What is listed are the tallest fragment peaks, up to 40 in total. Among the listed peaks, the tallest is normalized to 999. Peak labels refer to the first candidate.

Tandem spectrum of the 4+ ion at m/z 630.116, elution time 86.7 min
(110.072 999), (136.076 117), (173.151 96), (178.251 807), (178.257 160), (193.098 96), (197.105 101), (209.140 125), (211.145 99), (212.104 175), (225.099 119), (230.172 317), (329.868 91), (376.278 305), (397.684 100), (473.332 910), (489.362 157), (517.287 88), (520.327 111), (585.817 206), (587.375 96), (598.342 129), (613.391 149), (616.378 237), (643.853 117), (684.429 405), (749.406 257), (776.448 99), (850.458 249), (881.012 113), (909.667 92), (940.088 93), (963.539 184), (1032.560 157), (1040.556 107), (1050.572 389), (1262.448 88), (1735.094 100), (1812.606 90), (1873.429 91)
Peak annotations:
y1 +K[TMT6plex]: 376.278
y2 +P: 473.332
y3 +N: 587.375
y4 +P: 684.429
y9++: 616.378
b4: 749.406
b5 +T: 850.458
b6 +I: 963.539
b7 +S: 1050.572
b9++ +HV: 643.853
b7-H2O: 1032.560
internal SH-CO: 197.105
internal PL: 211.145
internal PN: 212.104
internal SH: 225.099
imm. H: 110.072
imm. Y: 136.076
intact tag: 230.172
ID: [TMT6plex]-IYNETISHVPLSIHPNPK[TMT6plex]
Posterior probability: 0.99
Theoretical neutral mass: 2516.4157 Da; Share of listed intensity explained: 62%; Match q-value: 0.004; Organism: Desulfitobacterium hafniense; Precursor neutral mass: 2516.435 Da; Order not shown by the fragments: I1-E4, H8-V9, P10-H14

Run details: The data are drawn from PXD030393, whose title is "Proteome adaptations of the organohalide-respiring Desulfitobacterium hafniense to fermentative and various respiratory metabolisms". Sample source (organism): Desulfitobacterium hafniense DCB-2. Sample conditions: strain: DCB-2; material: cells; extract: OFF-Gel peptide fraction; fraction: 09. enzyme=trypsin. The instrument in this experiment was Orbitrap Fusion Lumos; ions were fragmented by HCD.